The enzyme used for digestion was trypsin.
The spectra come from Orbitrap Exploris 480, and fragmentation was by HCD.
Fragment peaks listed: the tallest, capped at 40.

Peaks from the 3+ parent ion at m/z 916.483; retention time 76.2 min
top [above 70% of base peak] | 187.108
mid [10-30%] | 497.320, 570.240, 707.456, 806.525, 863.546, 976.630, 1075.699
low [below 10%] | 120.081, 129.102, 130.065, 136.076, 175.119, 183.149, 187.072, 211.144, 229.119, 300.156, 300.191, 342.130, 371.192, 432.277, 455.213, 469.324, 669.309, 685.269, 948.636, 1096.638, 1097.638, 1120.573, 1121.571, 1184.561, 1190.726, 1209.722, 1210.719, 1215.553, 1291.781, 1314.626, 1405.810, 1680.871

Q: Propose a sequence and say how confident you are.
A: RLNIPIVGIVDTNC[Carbamidomethyl]DPDEIDVVIPA 0.99

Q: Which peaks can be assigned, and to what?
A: [(187.11, "y2"), (976.63, "b9"), (806.53, "b7"), (497.32, "b4"), (863.55, "b8"), (570.24, "internal PDEID"), (1075.70, "b10"), (707.46, "b6"), (1190.73, "b11"), (1680.87, "b15"), (342.13, "internal PDE"), (469.32, "a4"), (948.64, "a9"), (211.14, "internal IP"), (300.19, "y3"), (432.28, "b8^2+"), (455.21, "internal PDEI"), (669.31, "internal PDEIDV"), (1291.78, "b12"), (183.15, "internal IP-CO"), (1405.81, "b13"), (229.12, "internal ID")]

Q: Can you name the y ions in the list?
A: y2 and y3.

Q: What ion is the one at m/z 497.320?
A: At m/z 497.320 the ion is b4, which denotes the first 4 residues (RLNI), charge 1+.